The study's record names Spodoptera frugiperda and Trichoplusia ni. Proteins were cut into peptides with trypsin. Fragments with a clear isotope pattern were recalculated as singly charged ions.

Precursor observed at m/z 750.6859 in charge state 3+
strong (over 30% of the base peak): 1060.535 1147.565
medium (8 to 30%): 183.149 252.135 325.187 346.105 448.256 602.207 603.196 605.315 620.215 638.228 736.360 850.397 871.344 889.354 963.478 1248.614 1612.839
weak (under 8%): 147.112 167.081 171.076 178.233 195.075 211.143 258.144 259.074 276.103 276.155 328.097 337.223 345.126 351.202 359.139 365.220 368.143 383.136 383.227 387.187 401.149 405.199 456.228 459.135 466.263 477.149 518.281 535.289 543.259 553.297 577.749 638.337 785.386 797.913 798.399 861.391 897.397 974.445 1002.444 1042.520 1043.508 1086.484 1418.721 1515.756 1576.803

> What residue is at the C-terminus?
Residue: lysine (K).

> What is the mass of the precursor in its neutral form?
With 1.00728 as the proton mass, (m/z − 1.00728) × 3 = 2249.036 Da.

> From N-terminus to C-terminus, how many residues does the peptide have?
Its length is 21 residues.

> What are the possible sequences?
QM(+15.99)SMGSPPGLTSPLNMSIEEK (99%)

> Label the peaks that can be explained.
147.11 → y1+
276.16 → y2+
405.20 → y3+
518.28 → y4+
605.32 → y5+
736.36 → y6+
850.40 → y7+
963.48 → y8+
1060.54 → y9+
1147.57 → y10+
1248.61 → y11+
1418.72 → y13+
1515.76 → y14+
1612.84 → y15+
276.10 → b2+
638.23 → b6+
889.35 → b9+
1002.44 → b10+
258.14 → y2-H2O+
387.19 → y3-H2O+
1042.52 → y9-H2O+
1043.51 → y9-NH3+
797.91 → y15-H2O++
798.40 → y15-NH3++
259.07 → b2-NH3+
345.13 → b3-H2O+
346.11 → b3-NH3+
477.15 → b4-NH3+
620.22 → b6-H2O+
871.34 → b9-H2O+
974.45 → a10+
183.15 → int PL-CO
211.14 → int PL
252.14 → int PPG
325.19 → int PLN
365.22 → int PPGL
456.23 → int PLNM
466.26 → int PPGLT
543.26 → int PLNMS
553.30 → int PPGLTS

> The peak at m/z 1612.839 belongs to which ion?
That's y15+ at m/z 1612.839, in other words the last 15 residues (PPGLTSPLNMSIEEK), charge 1+.

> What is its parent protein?
Polyadenylate-binding protein 2 (LOC118265747, A0A9R0CZF2, Spodoptera frugiperda), residues 71 to 91; the same sequence is also encoded elsewhere (other genes: 2).